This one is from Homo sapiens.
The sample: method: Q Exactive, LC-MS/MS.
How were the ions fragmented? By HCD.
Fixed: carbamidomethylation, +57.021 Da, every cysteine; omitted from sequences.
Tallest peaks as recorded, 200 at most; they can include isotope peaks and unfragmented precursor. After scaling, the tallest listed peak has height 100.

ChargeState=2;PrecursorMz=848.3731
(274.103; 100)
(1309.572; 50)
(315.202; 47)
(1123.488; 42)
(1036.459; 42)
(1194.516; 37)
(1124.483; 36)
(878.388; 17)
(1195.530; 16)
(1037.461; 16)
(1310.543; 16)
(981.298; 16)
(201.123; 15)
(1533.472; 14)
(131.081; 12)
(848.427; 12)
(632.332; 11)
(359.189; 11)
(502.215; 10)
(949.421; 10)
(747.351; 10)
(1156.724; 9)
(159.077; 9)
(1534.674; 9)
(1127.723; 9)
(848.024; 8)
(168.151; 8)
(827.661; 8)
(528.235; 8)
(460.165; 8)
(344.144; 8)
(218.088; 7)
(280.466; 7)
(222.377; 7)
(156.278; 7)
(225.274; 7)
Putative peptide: SADIDASSAMDTSEPAK
P(correct): 0.99
Modified residues: none
Precursor neutral mass: 1694.732 Da
Stretches of unproven order: S1-A2, T12-E14, P15-K17
Marked peaks: {"315.202": "y3", "632.332": "y6", "747.351": "y7", "878.388": "y8", "949.421": "y9", "1036.459": "y10", "1123.488": "y11", "1194.516": "y12", "1309.572": "y13", "159.077": "b2", "274.103": "b3", "502.215": "b5", "201.123": "y2-NH3", "131.081": "a2", "344.144": "int(DID)", "1037.461": "y10 M+1", "1124.483": "y11 M+1", "1195.530": "y12 M+1"}